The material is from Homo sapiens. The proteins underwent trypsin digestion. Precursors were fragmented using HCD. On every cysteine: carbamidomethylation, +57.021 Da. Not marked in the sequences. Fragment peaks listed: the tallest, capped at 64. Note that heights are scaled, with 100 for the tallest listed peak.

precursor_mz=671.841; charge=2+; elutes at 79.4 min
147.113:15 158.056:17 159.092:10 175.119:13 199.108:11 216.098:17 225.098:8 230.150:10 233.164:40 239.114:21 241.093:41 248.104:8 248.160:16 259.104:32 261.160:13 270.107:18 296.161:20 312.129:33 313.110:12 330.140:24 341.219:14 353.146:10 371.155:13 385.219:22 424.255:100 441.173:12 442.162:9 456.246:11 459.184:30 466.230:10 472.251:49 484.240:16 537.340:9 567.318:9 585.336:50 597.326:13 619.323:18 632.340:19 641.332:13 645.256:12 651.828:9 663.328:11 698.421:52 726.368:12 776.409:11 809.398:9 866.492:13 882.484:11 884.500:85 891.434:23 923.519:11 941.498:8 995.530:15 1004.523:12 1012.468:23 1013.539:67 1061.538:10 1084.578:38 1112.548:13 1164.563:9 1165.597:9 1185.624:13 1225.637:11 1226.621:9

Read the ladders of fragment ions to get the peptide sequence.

Precursor neutral mass is 1341.667 Da (m/z 671.841, charge state 2+).

y series (read from the C-terminus; start 19.018, water plus a proton):
y1 147.113: +128.095 = K
y2 248.160: +101.047 = T
y3 385.219: +137.059 = H
y4 472.251: +87.032 = S
y5 585.336: +113.085 = L/I
y6 698.421: +113.085 = L/I
y7 884.500: +186.079 = W
y8 1013.539: +129.039 = E
y9 1084.578: +71.039 = A
y10 1185.624: +101.046 = T
End of the y ladder to MH+: 157.05 = N with the terminal +43.01

b ladder, starting at 1.007 for a proton, read from the N-terminus:
b1 158.056: +157.049 = N with the terminal +43.01
b2 259.104: +101.048 = T
b3 330.140: +71.036 = A
b4 459.184: +129.044 = E
b5 645.256: +186.072 = W

[Carbamyl]-NTAEWLLSHTK, calculated mass 1341.668 Da, is the peptide that was matched. Note that the steps do not separate L from I.

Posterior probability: 0.99
Ion assignments: 884.500 y7, 1013.539 y8, 698.421 y6, 585.336 y5, 472.251 y4, 241.093 b2-H2O, 1084.578 y9, 312.129 b3-H2O, 259.104 b2, 459.184 b4, 330.140 b3, 385.219 y3, 239.114 int. HT, 158.056 b1, 248.160 y2, 995.530 y8-H2O, 147.113 y1, 1185.624 y10, 866.492 y7-H2O, 645.256 b5, 441.173 b4-H2O, 313.110 b3-NH3, 663.328 p-NH3++, 230.150 y2-H2O, 159.092 Imm-W, 225.098 int. SH